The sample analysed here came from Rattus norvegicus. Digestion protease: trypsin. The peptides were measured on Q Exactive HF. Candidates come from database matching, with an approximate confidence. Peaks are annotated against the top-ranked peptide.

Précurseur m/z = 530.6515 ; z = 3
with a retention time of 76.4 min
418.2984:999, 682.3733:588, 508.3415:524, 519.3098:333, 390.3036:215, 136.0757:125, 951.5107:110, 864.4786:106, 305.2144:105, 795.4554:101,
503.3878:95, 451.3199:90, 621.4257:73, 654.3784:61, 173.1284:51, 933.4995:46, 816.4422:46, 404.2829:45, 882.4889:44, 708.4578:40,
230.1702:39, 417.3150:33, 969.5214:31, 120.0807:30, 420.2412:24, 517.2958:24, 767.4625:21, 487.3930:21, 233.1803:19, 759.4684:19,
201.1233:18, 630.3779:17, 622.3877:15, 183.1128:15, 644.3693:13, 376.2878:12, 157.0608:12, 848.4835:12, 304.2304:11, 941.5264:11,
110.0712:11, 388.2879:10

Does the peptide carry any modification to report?
Affirmative: a TMTpro tag on the N-terminus and a TMTpro tag on K9.

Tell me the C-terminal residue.
K, lysine.

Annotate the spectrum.
y1+ (451.3199) | y2+ (508.3415) | y3+ (621.4257) | y4+ (708.4578) | b1+ (404.2829) | b2+ (519.3098) | b3+ (682.3733) | b4+ (795.4554) | b5+ (882.4889) | b6+ (969.5214) | b5-H2O+ (864.4786) | b6-H2O+ (951.5107) | a1+ (376.2878) | a3+ (654.3784) | a4+ (767.4625) | a6+ (941.5264) | internal LS-CO (173.1284) | internal LS-H2O (183.1128) | internal LS (201.1233) | imm. Y (136.0757) | whole tag (305.2144)

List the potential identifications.
[+304.2071]-VDYLSSLGK[+304.2071] (99%)